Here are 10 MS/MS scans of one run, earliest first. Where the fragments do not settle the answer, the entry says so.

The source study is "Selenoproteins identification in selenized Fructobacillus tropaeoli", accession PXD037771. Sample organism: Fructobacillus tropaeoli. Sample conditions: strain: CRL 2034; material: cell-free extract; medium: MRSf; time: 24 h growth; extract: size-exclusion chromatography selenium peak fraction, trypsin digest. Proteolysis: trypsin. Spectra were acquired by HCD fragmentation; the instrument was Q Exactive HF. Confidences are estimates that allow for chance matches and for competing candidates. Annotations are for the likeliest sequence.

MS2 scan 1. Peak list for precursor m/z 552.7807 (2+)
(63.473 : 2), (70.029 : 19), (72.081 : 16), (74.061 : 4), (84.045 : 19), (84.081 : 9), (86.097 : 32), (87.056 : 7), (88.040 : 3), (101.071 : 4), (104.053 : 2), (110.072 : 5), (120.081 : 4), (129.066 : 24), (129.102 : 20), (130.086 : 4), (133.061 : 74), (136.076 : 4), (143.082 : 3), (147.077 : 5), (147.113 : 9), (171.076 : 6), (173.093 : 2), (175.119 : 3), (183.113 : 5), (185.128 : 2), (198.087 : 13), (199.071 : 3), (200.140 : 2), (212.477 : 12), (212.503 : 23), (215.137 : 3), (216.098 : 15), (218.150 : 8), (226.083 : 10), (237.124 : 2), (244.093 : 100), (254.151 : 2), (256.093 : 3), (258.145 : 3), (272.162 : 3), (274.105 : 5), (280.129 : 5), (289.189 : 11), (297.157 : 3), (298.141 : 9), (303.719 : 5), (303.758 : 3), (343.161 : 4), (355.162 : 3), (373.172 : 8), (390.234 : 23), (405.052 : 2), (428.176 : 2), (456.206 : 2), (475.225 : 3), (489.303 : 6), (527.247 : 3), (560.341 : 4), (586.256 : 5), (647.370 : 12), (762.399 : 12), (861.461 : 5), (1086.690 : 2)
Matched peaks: nothing assigned
What it could be: unknown
Measured neutral mass: 1103.547 Da

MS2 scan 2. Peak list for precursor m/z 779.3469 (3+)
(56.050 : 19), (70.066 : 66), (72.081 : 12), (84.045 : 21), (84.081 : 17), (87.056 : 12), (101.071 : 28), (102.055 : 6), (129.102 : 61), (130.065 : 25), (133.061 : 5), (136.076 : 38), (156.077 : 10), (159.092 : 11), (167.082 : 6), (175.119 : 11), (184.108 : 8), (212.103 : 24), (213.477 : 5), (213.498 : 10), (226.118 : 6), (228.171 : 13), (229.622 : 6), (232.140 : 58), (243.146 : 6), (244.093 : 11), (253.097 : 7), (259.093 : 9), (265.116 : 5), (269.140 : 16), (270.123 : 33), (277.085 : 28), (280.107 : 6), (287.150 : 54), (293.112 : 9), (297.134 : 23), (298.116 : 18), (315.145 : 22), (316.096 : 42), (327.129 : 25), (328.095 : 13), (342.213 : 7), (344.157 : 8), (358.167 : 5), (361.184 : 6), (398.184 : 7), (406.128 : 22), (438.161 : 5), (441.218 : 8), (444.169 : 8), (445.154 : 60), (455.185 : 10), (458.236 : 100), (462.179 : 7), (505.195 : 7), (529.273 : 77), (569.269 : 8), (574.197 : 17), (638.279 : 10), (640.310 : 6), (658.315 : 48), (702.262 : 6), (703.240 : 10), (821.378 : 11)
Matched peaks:
175.12,y1 +R
232.14,y2 +G
361.18,y3 +E
458.24,y4 +P
229.62,y4^2+
529.27,y5 +A
658.32,y6 +E
821.38,y7 +Y
638.28,y11^2+
315.15,b2 +QW
462.18,b3 +M(ox)
344.16,y3-NH3
640.31,y6-H2O
297.13,b2-H2O
298.12,b2-NH3
398.18,b3-CH4SO
444.17,b3-H2O
445.15,b3-NH3
574.20,b4-NH3
702.26,b5-H2O
703.24,b5-NH3
101.07,a1
287.15,a2
184.11,int NP-CO
212.10,int NP
228.17,int VK
243.15,int KN
244.09,int DQ
259.09,int EE
277.09,int M(ox)E
293.11,int YE
327.13,int PND
342.21,int VKN
406.13,int M(ox)EE
455.19,int PNDQ
505.20,int M(ox)EEV
70.07,imm. P
72.08,imm. V
84.05,imm. E-H2O
84.08,imm. K-NH3
87.06,imm. N
102.06,imm. E
136.08,imm. Y
159.09,imm. W
What it could be:
  QWM(ox)EEVKNPNDQYEAPEGR	near certain
Precursor error: +0.6 ppm | Protein match: Phosphoketolase (FTRO_0080320, A0A3F3H105) | Measured neutral mass: 2335.019 Da

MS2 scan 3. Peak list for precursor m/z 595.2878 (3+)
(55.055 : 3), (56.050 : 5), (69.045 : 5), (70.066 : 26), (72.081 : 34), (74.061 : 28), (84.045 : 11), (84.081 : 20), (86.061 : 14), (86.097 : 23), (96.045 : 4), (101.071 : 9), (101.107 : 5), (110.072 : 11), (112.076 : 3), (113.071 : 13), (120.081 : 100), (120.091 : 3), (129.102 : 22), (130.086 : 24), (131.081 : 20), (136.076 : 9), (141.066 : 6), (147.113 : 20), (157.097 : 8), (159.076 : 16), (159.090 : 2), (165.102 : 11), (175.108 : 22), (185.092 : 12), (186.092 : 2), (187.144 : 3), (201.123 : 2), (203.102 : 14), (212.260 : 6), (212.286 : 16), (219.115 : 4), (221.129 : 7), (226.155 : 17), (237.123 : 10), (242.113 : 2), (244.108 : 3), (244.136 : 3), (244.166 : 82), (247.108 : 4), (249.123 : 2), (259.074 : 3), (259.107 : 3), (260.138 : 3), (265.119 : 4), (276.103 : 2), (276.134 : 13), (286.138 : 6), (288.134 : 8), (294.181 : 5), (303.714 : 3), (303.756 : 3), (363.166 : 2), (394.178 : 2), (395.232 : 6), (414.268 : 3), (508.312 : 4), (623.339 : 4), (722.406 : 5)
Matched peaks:
147.11,y1 +K
74.06,y1^2+
244.17,y2 +P
414.27,y4 +AV
159.08,b2 +GT
129.10,y1-H2O
130.09,y1-NH3
226.16,y2-H2O
141.07,b2-H2O
288.13,b3-H2O
131.08,a2
221.13,int TF-CO
249.12,int TF
276.10,int QM(ox)
276.13,int FQ
363.17,int YQA
394.18,int M(ox)VF
70.07,imm. P
72.08,imm. V
84.05,imm. Q-NH3
84.08,imm. K-NH3
101.07,imm. Q
101.11,imm. K
110.07,imm. H
120.08,imm. F
136.08,imm. Y
What it could be:
  GTFQM(ox)VFDHYQAVPK	very likely
Precursor error: +0.9 ppm | Protein match: Elongation factor G (fusA, A0A3F3HA15) | Measured neutral mass: 1782.842 Da

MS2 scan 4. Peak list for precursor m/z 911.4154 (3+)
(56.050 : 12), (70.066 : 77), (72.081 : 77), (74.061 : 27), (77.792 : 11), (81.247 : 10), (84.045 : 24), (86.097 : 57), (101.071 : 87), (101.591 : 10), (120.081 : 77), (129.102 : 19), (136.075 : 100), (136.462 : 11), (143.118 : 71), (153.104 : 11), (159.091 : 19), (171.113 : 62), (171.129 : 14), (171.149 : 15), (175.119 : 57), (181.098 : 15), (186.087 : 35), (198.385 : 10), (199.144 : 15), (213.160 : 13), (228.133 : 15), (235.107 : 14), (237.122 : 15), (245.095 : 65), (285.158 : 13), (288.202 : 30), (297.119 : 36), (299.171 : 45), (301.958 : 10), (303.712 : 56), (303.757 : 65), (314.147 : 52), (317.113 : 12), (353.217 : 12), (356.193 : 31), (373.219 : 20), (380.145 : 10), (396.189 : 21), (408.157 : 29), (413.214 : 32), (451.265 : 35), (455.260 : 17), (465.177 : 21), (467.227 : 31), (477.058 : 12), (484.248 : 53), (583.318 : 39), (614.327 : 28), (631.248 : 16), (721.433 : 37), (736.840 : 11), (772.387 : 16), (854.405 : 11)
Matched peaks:
175.12,y1 +R
288.20,y2 +L
451.27,y3 +Y
614.33,y4 +Y
772.39,y6 +GT
171.11,b2 +AV
299.17,b3 +Q
356.19,b4 +G
484.25,b5 +Q
583.32,b6 +V
153.10,b2-H2O
467.23,b5-NH3
143.12,a2
186.09,int QG
228.13,int VQ
245.10,int PM(ox)
314.15,int QGQ
380.15,int TYD
408.16,int PM(ox)Y
413.21,int VQGQ
465.18,int PM(ox)YG
70.07,imm. P
72.08,imm. V
74.06,imm. T
84.05,imm. Q-NH3
86.10,imm. L/I
101.07,imm. Q
120.08,imm. F
136.08,imm. Y
What it could be:
  AVQGQVPM(ox)YGTTYDFGNDGTYYLR	very likely
Precursor error: +0.7 ppm | Protein match: Levansucrase (levS, A0A3F3H253) | Measured neutral mass: 2731.224 Da

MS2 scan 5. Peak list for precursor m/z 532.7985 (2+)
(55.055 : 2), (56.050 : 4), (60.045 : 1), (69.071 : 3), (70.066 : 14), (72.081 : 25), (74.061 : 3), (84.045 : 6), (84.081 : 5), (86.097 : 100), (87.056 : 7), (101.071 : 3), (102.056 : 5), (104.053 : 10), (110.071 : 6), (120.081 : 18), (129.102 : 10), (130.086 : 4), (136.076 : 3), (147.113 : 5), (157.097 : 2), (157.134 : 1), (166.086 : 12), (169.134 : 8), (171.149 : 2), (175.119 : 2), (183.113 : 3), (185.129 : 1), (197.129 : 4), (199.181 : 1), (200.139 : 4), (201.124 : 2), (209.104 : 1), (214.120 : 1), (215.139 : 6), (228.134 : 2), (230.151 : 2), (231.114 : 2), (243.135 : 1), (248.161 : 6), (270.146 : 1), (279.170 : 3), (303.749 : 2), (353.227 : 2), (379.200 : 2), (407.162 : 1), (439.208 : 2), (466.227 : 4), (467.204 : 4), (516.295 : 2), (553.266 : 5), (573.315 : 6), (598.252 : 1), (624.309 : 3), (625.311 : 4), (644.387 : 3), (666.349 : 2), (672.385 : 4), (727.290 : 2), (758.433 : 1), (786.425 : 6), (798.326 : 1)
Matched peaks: nothing assigned
What it could be: unidentified
Measured neutral mass: 1063.582 Da

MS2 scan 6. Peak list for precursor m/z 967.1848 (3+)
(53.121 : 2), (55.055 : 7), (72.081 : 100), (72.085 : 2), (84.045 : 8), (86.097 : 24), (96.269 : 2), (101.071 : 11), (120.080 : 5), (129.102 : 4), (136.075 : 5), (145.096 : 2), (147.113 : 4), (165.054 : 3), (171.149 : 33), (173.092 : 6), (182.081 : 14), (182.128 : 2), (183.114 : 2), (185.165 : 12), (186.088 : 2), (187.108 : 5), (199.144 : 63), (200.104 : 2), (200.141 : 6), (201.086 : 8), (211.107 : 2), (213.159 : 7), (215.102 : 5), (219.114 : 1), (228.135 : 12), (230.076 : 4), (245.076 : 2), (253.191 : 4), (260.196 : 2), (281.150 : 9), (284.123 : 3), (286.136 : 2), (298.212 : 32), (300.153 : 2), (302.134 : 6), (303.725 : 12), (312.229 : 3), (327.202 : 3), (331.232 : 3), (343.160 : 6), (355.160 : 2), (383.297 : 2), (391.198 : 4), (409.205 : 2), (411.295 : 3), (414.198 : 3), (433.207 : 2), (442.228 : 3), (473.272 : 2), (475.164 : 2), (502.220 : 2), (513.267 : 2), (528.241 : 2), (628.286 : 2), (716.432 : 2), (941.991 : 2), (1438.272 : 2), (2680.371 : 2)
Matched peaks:
147.11,y1 +K
260.20,y2 +L
331.23,y3 +A
199.14,b2 +VV
298.21,b3 +V
411.30,b4 +I
129.10,y1-H2O
171.15,a2
185.17,int VI-CO
186.09,int GQ
200.10,int QA
213.16,int VI
219.11,int AF
228.14,int IN
230.08,int ND
245.08,int DE
312.23,int VVI
327.20,int VIN
343.16,int IND
414.20,int DGQL
442.23,int VIND
72.08,imm. V
84.05,imm. E-H2O
86.10,imm. L/I
101.07,imm. Q
120.08,imm. F
What it could be:
  VVVINDGQLAFDERPQDLFVQGQALK	toss-up
Measured neutral mass: 2898.533 Da

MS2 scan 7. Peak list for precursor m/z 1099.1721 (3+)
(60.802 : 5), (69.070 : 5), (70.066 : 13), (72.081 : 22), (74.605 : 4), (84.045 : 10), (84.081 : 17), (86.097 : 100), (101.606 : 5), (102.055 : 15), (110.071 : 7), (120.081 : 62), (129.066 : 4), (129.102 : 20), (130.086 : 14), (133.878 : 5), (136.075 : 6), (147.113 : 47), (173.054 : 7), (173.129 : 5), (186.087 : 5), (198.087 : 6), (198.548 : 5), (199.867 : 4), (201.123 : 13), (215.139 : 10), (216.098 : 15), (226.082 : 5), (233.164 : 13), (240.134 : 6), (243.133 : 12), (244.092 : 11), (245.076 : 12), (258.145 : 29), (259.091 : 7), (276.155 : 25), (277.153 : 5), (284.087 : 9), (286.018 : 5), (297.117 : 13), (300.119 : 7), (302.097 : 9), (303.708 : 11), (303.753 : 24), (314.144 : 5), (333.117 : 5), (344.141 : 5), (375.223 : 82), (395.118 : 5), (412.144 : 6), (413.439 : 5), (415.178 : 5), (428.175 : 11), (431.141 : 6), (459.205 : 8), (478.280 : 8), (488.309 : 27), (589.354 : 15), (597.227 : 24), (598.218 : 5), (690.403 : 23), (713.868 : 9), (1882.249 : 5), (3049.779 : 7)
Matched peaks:
147.11,y1 +K
276.16,y2 +E
375.22,y3 +V
488.31,y4 +I
589.35,y5 +T
690.40,y6 +T
186.09,b2 +QG
314.14,b3 +Q
129.10,y1-H2O
130.09,y1-NH3
258.15,y2-H2O
297.12,b3-NH3
412.14,b4-NH3
597.23,b6-NH3
173.05,int GD
173.13,int SI-CO
198.09,int NT-H2O
201.12,int SI
215.14,int IT
216.10,int NT
243.13,int IE
244.09,int QD
245.08,int ED
259.09,int EE
284.09,int EGD-H2O
302.10,int EGD
431.14,int EGDE
459.21,int ESIE
72.08,imm. V
84.05,imm. E-H2O
84.08,imm. K-NH3
86.10,imm. L/I
102.06,imm. E
120.08,imm. F
What it could be:
  QGQDNAAEDAFIEGDENTESIEEITTIVEK	very likely
Precursor error: +1.4 ppm | Protein match: Small ribosomal subunit protein uS2 (rpsB, A0A3F3H1K1) | Measured neutral mass: 3294.494 Da

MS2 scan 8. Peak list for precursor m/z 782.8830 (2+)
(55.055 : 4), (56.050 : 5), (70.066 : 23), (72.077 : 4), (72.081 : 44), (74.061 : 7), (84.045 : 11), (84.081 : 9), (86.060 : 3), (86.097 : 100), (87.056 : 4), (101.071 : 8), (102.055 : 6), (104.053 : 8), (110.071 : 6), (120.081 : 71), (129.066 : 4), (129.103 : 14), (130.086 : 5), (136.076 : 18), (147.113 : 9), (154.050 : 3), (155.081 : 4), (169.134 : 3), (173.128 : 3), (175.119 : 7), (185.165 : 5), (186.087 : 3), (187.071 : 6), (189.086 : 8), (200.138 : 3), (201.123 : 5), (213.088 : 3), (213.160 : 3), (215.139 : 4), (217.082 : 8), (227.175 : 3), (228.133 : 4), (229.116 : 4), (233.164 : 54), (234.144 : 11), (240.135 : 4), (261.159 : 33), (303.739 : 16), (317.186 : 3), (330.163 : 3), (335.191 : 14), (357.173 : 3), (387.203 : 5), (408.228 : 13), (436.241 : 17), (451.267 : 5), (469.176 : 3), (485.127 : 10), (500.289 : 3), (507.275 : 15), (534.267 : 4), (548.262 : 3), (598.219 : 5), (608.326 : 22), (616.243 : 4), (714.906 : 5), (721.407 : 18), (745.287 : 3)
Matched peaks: nothing assigned
What it could be: no reliable match
Measured neutral mass: 1563.751 Da

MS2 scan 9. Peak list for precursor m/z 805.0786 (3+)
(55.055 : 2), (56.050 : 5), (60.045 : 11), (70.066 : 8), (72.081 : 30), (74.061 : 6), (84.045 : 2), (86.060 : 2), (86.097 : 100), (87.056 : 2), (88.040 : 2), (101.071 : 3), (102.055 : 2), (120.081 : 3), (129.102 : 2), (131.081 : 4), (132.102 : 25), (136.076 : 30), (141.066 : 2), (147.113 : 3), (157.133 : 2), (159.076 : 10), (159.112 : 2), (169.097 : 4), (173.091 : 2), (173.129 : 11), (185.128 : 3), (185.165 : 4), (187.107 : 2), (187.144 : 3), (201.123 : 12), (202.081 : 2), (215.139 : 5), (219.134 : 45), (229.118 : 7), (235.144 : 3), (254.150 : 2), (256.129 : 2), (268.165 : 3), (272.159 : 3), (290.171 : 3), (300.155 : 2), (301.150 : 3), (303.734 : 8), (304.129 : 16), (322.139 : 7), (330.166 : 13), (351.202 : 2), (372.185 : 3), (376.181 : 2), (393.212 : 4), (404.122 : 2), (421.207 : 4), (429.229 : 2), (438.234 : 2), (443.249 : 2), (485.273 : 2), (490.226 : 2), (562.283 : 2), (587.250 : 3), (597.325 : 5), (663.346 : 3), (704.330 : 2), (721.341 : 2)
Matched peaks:
132.10,y1 +L
219.13,y2 +S
290.17,y3 +A
159.08,b2 +GT
322.14,b3 +Y
421.21,b4 +V
201.12,y2-H2O
272.16,y3-H2O
141.07,b2-H2O
304.13,b3-H2O
490.23,b5-H2O
704.33,b7-NH3
131.08,a2
393.21,a4
157.13,int AL-CO
159.11,int VS-CO
169.10,int PA
185.13,int AL
187.11,int VS
187.14,int TL-CO
202.08,int SN
215.14,int TL
229.12,int LD
256.13,int SPA
268.17,int PAV
300.16,int DLA
301.15,int VSN
330.17,int TLD
372.19,int SNVA
443.25,int TLDL
597.33,int PAVTLD
60.05,imm. S
70.07,imm. P
72.08,imm. V
74.06,imm. T
86.10,imm. L/I
87.06,imm. N
88.04,imm. D
136.08,imm. Y
What it could be:
  GTYVSNVALSSTM(ox)SPAVTLDLASL	very likely
Precursor error: +1.9 ppm | Protein match: Large ribosomal subunit protein uL1 (rplA, A0A3F3H4S8) | Measured neutral mass: 2412.214 Da

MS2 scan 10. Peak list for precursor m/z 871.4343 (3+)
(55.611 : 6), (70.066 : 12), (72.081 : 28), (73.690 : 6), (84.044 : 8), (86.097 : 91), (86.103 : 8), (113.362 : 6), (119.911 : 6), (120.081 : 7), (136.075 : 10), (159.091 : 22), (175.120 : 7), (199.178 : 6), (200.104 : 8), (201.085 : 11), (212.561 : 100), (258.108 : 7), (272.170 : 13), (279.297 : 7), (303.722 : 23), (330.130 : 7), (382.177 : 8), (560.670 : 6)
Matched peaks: nothing assigned
What it could be: not identified
Measured neutral mass: 2611.281 Da